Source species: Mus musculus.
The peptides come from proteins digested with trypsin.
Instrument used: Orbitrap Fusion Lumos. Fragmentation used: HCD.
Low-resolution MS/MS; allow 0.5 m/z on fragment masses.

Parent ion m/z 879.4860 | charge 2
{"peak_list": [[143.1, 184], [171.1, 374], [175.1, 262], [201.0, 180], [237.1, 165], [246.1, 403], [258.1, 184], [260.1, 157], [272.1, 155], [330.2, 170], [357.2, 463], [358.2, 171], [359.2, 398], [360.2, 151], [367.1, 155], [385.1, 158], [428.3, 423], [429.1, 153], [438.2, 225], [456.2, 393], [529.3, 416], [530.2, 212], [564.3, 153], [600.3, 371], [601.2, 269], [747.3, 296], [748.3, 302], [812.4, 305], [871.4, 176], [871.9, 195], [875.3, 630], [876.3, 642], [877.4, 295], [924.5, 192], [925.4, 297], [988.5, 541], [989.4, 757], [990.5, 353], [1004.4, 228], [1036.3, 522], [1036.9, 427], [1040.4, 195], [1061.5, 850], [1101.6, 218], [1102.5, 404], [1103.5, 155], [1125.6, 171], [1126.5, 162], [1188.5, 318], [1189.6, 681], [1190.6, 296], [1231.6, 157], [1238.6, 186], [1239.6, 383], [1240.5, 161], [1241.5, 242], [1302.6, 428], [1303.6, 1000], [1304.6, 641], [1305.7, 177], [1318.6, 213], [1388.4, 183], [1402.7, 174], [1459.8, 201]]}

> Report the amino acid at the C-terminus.
Residue: arginine (R).

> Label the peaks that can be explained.
m/z 875.3: y8
m/z 988.5: y9
m/z 357.2: b4
m/z 1302.6: y12
m/z 529.3: y5
m/z 246.1: y2
m/z 359.2: y3
m/z 456.2: b5
m/z 171.1: b2
m/z 600.3: y6
m/z 1188.5: y11
m/z 747.3: y7
m/z 175.1: y1
m/z 438.2: b5-H2O
m/z 1101.6: y10
m/z 143.1: a2
m/z 871.4: precursor-NH3++
m/z 272.1: a3

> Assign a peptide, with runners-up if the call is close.
1. VAEGVNSLLQM(ox)AGLLAR - 99%